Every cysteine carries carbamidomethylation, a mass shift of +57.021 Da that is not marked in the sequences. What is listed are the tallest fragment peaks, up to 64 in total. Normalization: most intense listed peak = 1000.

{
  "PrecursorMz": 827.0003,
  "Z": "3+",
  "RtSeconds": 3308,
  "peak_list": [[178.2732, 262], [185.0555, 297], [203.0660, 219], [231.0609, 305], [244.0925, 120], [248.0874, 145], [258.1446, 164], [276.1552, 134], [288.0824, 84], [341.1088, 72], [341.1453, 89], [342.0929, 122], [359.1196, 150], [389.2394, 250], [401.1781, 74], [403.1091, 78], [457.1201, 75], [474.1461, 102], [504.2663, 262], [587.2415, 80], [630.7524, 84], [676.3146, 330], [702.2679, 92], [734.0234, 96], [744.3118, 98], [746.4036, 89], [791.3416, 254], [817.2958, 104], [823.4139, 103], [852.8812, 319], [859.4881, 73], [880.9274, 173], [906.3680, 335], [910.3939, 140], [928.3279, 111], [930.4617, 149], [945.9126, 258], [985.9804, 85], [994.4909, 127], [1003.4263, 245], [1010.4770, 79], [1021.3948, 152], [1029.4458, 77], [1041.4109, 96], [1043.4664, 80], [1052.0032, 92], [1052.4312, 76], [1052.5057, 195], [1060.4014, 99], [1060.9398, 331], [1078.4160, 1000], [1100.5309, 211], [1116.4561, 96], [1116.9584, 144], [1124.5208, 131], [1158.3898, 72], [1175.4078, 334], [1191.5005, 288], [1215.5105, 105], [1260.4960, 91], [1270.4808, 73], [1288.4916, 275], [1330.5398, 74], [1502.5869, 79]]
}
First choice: DDQDDADERDLLGDDDGDDLEK 0.99
Modifications: none; Formula: C96H147N27O50; Error: +0.0 ppm; Bonds covered: 16 of 21; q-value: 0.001; Source protein: DNA replication licensing factor MCM3 (MCM3, P24279); Position in protein: 58-79; Observed mass: 2477.979 Da; Order not shown by the fragments: E8-D10, G17-D18, E21-K22
Identified fragments: 276.1552 -> y2 | 389.2394 -> y3 | 504.2663 -> y4 | 676.3146 -> y6 | 791.3416 -> y7 | 906.3680 -> y8 | 1021.3948 -> y9 | 1078.4160 -> y10 | 1191.5005 -> y11 | 852.8812 -> y15(2+) | 910.3939 -> y16(2+) | 945.9126 -> y17(2+) | 1003.4263 -> y18(2+) | 1060.9398 -> y19(2+) | 231.0609 -> b2 | 359.1196 -> b3 | 474.1461 -> b4 | 1175.4078 -> b10 | 1288.4916 -> b11 | 258.1446 -> y2-18 | 1052.4312 -> y19-17(2+) | 1116.4561 -> y20-17(2+) | 341.1088 -> b3-18 | 342.0929 -> b3-17 | 457.1201 -> b4-17 | 1158.3898 -> b10-17 | 1270.4808 -> b11-18 | 203.0660 -> a2 | 1260.4960 -> a11 | 244.0925 -> int DQ | 288.0824 -> int GDD | 401.1781 -> int DER | 403.1091 -> int GDDD | 1116.9584 -> y20-17(2+) isotope

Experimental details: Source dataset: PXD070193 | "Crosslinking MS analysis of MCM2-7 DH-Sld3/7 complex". This sample is of Saccharomyces cerevisiae origin. Sample details: run type: fraction series; material: purified MCM2-7 double hexamer-Sld3/Sld7 protein complex; treatment: BS3 crosslinking; dose: 5 mM BS3; extract: tryptic peptides, size exclusion enriched crosslinked peptides; fraction: SEC fraction 9. Digestion protease: trypsin. Data were collected on Orbitrap Fusion Lumos.